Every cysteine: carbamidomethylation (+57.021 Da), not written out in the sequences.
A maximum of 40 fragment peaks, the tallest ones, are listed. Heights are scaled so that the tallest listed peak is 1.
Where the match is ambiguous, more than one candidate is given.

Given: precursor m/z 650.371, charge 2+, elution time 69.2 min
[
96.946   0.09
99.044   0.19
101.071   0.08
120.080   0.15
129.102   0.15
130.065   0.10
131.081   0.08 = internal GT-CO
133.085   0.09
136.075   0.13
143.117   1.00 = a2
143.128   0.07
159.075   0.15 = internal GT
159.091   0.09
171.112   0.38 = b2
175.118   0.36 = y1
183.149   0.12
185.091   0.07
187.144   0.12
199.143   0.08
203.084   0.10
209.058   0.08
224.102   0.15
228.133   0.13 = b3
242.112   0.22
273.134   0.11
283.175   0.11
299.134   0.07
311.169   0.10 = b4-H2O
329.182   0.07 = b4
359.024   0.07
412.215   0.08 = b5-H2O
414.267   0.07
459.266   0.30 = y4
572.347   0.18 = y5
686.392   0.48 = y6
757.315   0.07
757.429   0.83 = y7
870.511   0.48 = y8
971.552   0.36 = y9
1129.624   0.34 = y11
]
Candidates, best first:
* GIGTTLANLGNLR, probability 99%
Mods: none | Formula: C55H98N18O18 | Bond coverage: 9 of 12 | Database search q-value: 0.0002 | Taxon: Nitrospira moscoviensis | Neutral mass: 1298.727 Da | Residues the ladder does not order: G1-I2, G10-L12

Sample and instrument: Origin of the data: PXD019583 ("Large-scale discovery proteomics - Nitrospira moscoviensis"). Source organism: Nitrospira moscoviensis. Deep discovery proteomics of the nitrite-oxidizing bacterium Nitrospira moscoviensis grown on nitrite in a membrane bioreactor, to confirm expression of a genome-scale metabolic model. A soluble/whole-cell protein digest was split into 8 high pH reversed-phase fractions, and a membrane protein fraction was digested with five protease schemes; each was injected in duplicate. Recorded for this sample: run type: fraction series; strain: M-1; genome: NZ_CP011801.1; material: cells; medium: NOB mineral salts medium with nitrite; setting: membrane bioreactor, steady state; extract: soluble protein fraction, high pH reversed-phase fractionated; fraction: high pH fraction 7. The proteins had been digested by trypsin. Note that the instrument was Q Exactive.